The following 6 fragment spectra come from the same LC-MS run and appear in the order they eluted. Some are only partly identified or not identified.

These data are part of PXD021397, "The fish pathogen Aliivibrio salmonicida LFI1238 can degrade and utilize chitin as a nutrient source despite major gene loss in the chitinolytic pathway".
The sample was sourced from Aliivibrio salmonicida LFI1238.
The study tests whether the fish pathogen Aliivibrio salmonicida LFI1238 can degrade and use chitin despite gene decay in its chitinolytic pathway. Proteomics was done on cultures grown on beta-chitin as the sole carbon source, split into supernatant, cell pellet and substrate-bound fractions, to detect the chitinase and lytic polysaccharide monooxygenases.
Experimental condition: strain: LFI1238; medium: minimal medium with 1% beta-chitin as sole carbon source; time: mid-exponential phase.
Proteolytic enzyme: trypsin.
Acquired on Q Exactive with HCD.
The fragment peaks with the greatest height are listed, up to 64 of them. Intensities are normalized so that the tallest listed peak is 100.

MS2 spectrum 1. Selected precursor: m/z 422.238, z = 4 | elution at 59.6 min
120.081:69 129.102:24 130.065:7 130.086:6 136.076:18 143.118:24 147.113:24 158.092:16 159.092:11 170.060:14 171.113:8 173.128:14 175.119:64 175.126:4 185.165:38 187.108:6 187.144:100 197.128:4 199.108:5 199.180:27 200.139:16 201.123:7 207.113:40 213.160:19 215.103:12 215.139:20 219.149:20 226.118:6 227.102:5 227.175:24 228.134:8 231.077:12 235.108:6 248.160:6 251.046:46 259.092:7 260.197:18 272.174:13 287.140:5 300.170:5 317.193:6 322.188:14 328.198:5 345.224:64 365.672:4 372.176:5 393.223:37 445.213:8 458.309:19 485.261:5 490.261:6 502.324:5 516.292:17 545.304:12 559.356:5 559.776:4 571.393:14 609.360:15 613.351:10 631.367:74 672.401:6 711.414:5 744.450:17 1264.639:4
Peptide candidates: none found
Measured neutral mass: 1684.923 Da

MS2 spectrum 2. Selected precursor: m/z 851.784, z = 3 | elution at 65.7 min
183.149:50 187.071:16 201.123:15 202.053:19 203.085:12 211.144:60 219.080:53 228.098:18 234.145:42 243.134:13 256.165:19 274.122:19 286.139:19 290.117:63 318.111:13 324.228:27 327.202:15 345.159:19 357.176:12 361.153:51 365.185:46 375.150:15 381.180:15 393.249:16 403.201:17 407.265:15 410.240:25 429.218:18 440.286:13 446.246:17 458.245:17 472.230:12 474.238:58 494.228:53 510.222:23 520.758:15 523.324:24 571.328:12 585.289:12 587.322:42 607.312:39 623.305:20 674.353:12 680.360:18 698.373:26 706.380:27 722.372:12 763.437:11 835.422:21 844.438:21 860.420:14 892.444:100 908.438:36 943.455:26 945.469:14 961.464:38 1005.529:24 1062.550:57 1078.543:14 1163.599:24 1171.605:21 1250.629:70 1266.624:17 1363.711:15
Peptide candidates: unidentified
Measured neutral mass: 2552.330 Da

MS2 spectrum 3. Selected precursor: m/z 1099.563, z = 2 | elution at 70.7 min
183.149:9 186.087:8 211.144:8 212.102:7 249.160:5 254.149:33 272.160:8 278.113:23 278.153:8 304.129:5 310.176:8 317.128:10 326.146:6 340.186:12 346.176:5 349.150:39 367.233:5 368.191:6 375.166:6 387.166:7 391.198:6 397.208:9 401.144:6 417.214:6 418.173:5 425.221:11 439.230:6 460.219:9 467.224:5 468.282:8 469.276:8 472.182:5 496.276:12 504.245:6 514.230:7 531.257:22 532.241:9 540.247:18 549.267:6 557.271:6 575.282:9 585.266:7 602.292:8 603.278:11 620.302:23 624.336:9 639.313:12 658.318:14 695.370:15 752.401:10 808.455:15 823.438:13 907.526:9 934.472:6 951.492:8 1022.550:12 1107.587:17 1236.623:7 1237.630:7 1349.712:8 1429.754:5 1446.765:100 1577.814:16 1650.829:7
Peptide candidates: unknown
Measured neutral mass: 2197.111 Da

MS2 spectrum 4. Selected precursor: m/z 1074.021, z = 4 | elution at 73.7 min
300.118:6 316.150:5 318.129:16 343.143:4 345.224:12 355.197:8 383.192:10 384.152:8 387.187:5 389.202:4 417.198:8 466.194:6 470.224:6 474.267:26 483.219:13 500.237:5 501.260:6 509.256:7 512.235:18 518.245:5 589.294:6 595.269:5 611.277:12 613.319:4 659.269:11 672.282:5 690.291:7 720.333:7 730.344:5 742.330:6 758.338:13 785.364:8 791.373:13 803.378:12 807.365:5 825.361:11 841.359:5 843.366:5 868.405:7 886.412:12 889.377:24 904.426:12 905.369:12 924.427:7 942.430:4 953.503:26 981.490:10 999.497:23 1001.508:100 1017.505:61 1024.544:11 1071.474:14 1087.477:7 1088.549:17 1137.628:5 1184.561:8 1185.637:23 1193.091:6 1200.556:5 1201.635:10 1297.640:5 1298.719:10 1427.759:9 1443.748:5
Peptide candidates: unknown
Measured neutral mass: 4292.055 Da
Several fragments fit a peptide of similar m/z: TTDVTGDITLPEGVEM[+15.9949]VMPGDNVQM[+15.9949]TVELIAPIAMDEGLR, 4+, precursor 1073.27. Ions: b3 318.129, y3 345.224, b4 417.198, y4 474.267, b5 518.245, y5 589.294, b7 690.291, y6 720.333, y7 791.373, b8 803.378, b9 904.426, y9 1001.508, b10 1017.505, y11 1185.637, y12 1298.719, y13 1427.759

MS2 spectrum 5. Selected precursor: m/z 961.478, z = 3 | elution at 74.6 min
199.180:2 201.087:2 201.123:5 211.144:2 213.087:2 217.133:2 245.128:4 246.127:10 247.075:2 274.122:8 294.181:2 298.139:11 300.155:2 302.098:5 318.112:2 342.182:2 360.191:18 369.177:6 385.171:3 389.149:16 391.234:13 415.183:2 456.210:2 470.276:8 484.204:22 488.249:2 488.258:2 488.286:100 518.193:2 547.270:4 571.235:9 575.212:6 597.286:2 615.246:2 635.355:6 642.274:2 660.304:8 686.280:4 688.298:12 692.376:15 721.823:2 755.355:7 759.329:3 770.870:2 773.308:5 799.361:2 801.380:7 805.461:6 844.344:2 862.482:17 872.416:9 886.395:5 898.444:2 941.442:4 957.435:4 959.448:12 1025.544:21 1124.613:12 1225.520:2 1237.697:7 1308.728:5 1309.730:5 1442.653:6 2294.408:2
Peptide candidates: none found
Measured neutral mass: 2881.412 Da

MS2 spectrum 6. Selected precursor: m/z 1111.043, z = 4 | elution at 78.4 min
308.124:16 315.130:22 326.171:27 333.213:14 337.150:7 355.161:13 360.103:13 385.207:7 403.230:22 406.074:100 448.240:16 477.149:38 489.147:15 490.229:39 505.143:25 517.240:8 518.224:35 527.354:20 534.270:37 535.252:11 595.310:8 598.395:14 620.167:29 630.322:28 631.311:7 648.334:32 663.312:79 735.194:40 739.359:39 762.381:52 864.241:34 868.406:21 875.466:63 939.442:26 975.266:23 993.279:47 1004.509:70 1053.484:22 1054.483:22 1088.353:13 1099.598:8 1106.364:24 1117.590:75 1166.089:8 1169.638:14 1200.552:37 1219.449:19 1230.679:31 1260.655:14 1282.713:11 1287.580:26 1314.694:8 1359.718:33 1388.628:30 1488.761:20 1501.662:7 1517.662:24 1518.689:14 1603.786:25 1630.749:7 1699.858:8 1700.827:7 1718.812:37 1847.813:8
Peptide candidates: unidentified
Measured neutral mass: 4440.143 Da